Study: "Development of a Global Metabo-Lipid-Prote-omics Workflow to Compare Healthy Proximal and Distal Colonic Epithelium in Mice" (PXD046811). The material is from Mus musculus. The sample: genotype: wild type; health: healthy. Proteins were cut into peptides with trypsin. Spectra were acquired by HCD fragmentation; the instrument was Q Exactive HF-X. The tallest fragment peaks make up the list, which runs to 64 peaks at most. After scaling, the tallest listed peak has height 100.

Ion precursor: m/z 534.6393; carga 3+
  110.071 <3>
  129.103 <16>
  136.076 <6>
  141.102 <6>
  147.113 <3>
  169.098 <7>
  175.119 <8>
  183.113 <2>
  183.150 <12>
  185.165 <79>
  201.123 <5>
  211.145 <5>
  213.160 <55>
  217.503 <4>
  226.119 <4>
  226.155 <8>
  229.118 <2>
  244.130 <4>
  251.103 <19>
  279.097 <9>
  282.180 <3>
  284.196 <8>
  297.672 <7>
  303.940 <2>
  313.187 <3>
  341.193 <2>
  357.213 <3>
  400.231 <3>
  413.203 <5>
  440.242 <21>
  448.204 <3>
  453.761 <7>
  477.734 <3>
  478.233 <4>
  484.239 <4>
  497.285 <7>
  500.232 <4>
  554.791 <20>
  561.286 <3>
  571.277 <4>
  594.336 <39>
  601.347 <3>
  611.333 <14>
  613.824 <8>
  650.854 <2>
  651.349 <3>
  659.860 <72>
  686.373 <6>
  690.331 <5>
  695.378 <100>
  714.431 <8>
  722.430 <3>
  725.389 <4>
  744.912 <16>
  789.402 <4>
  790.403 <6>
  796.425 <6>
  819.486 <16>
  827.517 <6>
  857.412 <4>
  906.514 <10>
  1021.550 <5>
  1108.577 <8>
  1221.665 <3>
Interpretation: IVAPISDSPKPPPQR
Assignment confidence: confident
Other possibilities: nothing close
Molecular formula: C72H120N20O21; Theoretical neutral mass: 1600.8937 Da; Precursor mass error: +1.5 ppm; Intensity explained: 79%; Cleavages seen: 13 of 14; Taxon: Mus musculus; Observed mass: 1600.896 Da; Order not shown by the fragments: P13-Q14
Fragment assignments: int AP-CO at 141.10 | int AP at 169.10 | y1 at 175.12 | int IS-H2O at 183.11 | int PI-CO at 183.15 | a2 at 185.17 | int IS at 201.12 | int PI at 211.15 | b2 at 213.16 | int PQ at 226.12 | int PK at 226.16 | int API at 282.18 | b3 at 284.20 | y5(2+) at 297.67 | int SPK at 313.19 | y3 at 400.23 | int PISD at 413.20 | y12(3+) at 440.24 | y8(2+) at 453.76 | y4 at 497.29 | int PISDS at 500.23 | y10(2+) at 554.79 | y5 at 594.34 | y11(2+) at 611.33 | y12-H2O(2+) at 650.85 | y12-NH3(2+) at 651.35 | y12(2+) at 659.86 | y13-H2O(2+) at 686.37 | y13(2+) at 695.38 | y6 at 722.43 | y14(2+) at 744.91 | y7 at 819.49 | y8 at 906.51 | y9 at 1021.55 | y10 at 1108.58 | y11 at 1221.67